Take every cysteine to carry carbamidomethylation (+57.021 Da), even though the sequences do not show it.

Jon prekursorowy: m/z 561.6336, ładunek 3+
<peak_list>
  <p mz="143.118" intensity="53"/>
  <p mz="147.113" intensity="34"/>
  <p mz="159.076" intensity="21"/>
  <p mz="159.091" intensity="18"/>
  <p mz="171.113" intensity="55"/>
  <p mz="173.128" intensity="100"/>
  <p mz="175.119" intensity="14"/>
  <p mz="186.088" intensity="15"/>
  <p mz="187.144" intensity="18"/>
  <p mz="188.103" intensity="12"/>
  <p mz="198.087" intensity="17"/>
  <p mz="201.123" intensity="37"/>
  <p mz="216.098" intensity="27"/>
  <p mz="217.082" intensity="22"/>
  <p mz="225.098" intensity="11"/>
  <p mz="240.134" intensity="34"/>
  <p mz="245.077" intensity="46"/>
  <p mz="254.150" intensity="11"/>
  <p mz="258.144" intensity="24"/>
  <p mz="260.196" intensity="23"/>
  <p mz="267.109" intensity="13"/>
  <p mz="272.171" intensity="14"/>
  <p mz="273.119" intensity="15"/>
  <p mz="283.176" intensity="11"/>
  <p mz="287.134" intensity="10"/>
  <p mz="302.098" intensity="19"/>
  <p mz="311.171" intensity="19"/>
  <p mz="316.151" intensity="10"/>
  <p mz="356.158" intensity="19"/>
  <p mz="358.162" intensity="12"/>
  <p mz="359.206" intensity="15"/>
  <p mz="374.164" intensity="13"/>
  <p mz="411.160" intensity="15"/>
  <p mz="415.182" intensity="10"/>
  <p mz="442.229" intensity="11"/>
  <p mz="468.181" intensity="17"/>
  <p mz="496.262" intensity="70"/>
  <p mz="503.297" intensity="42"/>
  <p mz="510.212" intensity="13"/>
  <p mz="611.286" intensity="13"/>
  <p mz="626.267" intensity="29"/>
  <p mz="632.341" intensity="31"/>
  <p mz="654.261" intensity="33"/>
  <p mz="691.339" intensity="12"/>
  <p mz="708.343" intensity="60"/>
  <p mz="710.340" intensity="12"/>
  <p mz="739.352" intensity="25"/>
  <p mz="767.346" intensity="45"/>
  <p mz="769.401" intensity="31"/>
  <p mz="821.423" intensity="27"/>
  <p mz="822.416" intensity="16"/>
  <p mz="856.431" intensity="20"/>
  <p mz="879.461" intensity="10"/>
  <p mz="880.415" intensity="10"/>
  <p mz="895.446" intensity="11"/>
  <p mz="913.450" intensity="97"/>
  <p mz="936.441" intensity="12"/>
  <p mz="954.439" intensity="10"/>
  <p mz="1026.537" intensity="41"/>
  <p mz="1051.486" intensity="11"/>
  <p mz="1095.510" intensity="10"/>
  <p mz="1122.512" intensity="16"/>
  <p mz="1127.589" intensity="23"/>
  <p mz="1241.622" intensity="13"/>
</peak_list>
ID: IGLSANTLGSHEGWIK
ID confidence: firm, 98%
Modifications: none
Molecular formula: C75H119N21O23
Calculated mass: 1681.8788 Da
Bond coverage: 11 of 15
Species: Madurella mycetomatis
Observed mass: 1681.879 Da
Cleavage: one end was not made by the enzyme
Annotated peaks:
m/z 143.118: a2
m/z 147.113: y1
m/z 159.091: imm(W)
m/z 171.113: b2
m/z 240.134: internal GLS-H2O
m/z 258.144: internal GLS
m/z 260.196: y2
m/z 273.119: internal SAN
m/z 287.134: internal ANT
m/z 374.164: internal SANT
m/z 411.160: internal GSHE
m/z 503.297: y4
m/z 510.212: internal HEGW
m/z 632.341: y5
m/z 691.339: y13-H2O++
m/z 769.401: y6
m/z 856.431: y7
m/z 895.446: y8-H2O
m/z 913.450: y8
m/z 1026.537: y9
m/z 1127.589: y10
m/z 1241.622: y11

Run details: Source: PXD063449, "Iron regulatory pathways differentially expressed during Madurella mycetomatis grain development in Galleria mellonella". Sample source (organism): Madurella mycetomatis. Experimental condition: strain: MM55; material: mycelia; treatment: iron limitation; time: 7 days; medium: iron-deplete yeast nitrogen base with glucose and glutamine, pH 6.5; extract: SDS lysate, FASP tryptic digest. The digesting enzyme was trypsin. Spectra were acquired by HCD fragmentation; the instrument was Q Exactive.